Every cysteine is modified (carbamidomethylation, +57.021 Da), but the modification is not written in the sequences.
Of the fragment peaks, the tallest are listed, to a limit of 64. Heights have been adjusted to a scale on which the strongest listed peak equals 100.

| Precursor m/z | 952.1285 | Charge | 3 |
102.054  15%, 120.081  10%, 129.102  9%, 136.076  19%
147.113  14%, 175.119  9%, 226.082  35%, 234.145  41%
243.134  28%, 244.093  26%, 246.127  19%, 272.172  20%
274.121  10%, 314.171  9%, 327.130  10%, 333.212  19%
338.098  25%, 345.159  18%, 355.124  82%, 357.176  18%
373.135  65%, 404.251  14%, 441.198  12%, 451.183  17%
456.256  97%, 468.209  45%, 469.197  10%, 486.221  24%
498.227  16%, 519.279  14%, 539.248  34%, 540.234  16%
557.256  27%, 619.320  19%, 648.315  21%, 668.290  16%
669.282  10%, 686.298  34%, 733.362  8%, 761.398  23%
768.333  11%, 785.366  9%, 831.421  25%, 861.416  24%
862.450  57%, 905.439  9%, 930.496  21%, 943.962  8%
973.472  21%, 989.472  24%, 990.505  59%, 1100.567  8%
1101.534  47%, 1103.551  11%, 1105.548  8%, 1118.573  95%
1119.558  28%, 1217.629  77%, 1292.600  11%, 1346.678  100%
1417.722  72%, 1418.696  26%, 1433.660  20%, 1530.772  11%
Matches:
* CLAASTDYLALELGNCLQQNYPSPR, probability 90%
PTMs: only the fixed ones | Bond coverage: 10 of 24 | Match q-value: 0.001 | Source protein: inositol-phosphate phosphatase (Dmel\CG9389, Q9VP62) | Organism: Drosophila melanogaster | Neutral mass: 2853.364 Da | Residues the ladder does not order: C1-L2, A4-L13, G14-L17, P22-S23
Interpreted peaks: y1 175.119 | y2 272.172 | y4 456.256 | y5 619.320 | y6 733.362 | y7 861.416 | y8 989.472 | y12 1433.660 | b2 274.121 | b3 345.159 | a2 246.127 | immonium E 102.054 | immonium Y 136.076
Apparently also in the isolation window: ENELAEVQQTLEDAVSK, charge 2, m/z 951.97; its peaks: y1 147.113 | y2 234.145 | b2 244.093 | y3 333.212 | b3 373.135 | y4 404.251 | b4 486.221 | y5 519.279 | b5 557.256 | y6 648.315 | b6 686.298 | y7 761.398 | b7 785.366 | y8 862.450 | y9 990.505 | y10 1118.573 | y11 1217.629 | y12 1346.678 | y13 1417.722

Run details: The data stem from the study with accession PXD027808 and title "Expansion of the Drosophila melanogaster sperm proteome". The sample was taken from Drosophila melanogaster. Enzymatic digestion was performed using trypsin. Mass spectrometer: Q Exactive.